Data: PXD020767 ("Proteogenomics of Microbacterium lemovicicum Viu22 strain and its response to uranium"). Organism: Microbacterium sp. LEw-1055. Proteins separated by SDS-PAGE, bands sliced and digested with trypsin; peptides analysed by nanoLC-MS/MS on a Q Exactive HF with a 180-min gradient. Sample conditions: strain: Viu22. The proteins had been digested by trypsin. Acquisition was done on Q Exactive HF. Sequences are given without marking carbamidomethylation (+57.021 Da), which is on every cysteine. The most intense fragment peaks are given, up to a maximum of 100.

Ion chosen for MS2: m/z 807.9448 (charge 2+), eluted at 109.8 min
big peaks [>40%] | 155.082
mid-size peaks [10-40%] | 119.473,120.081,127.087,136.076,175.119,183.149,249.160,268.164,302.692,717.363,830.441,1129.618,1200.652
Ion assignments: [(175.119, "y1"), (717.363, "y6"), (830.441, "y7"), (1129.618, "y10"), (1200.652, "y11"), (155.082, "b2"), (268.164, "b3"), (127.087, "a2"), (120.081, "imm F")]
Suggested sequence: GPIFASIVLADEINR - confident, 99%
Modified residues: none; Chemical formula: C73H119N19O22; Share of listed intensity explained: 74%; Bond coverage: 7 of 14; Residues the ladder does not order: G1-P2, S6-V8, A10-N14